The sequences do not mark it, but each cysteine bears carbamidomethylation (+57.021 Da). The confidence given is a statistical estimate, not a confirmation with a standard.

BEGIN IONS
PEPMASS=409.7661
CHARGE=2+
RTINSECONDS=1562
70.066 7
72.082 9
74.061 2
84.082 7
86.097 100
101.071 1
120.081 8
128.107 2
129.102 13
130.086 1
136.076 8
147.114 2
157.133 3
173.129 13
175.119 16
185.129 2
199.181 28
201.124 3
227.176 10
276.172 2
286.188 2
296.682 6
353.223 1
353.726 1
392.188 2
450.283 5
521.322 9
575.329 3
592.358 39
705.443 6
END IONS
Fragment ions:
* 84.082 = Imm-K-NH3
* 86.097 = Imm-L/I
* 120.081 = Imm-F
* 157.133 = int(LA-CO)
* 175.119 = y1
* 185.129 = int(LA)
* 199.181 = a2
* 227.176 = b2
* 276.172 = int(FK)
* 286.188 = y2-NH3
* 296.682 = y5++
* 353.223 = y6++
* 450.283 = y3
* 521.322 = y4
* 575.329 = y5-NH3
* 592.358 = y5
* 705.443 = y6
Candidate sequences:
* LLAAFKR 99%
Calculated mass: 817.5174 Da
Matched intensity: 79%
Bond coverage: 5 of 6
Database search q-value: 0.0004
Neutral mass: 817.518 Da
Order not shown by the fragments: F5-K6

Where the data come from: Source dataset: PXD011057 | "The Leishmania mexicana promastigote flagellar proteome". The biological material was derived from Leishmania mexicana MHOM/GT/2001/U1103. Conditions of this sample: run type: fraction series; time: promastigote stage; material: deflagellated cell bodies; extract: detergent-soluble (1% octylglucoside supernatant); fraction: gel slice 3. The proteins had been digested by trypsin. Instrument = Q Exactive.